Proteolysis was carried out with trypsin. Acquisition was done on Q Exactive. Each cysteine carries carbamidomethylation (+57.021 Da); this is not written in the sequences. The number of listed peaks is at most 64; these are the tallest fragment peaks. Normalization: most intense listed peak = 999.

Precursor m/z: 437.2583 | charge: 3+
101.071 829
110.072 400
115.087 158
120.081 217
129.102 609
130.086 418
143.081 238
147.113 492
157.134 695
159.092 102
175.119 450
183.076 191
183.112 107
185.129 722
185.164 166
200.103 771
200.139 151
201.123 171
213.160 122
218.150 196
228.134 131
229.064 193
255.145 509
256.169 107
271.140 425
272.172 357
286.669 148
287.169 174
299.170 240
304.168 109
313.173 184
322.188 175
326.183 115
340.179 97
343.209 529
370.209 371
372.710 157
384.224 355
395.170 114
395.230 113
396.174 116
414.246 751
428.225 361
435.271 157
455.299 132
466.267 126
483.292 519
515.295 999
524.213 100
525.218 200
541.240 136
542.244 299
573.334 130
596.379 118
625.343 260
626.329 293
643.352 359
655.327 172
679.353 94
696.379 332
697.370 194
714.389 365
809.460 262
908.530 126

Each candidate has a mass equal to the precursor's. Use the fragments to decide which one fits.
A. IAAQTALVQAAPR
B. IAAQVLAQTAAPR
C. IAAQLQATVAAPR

B, which is IAAQVLAQTAAPR.

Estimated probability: 99%
Explained peaks:
mz,ion
101.071,imm Q
115.087,internal-AA-CO
143.081,internal-AA
157.134,a(2)
175.119,y(1)
185.129,b(2)
185.164,internal-VL-CO
200.103,internal-AQ
200.139,internal-QV-CO
213.160,internal-VL
228.134,internal-QV
255.145,y(2)-NH3
256.169,b(3)
271.140,internal-AAQ
272.172,y(2)
299.170,internal-AQV
313.173,y(6)-H2O++
326.183,y(3)-NH3
343.209,y(3)
370.209,internal-AAQV
384.224,b(4)
414.246,y(4)
455.299,a(5)
466.267,b(5)-NH3
483.292,b(5)
515.295,y(5)
596.379,b(6)
625.343,y(6)-H2O
626.329,y(6)-NH3
643.352,y(6)
696.379,y(7)-H2O
714.389,y(7)
809.460,y(8)-H2O
908.530,y(9)-H2O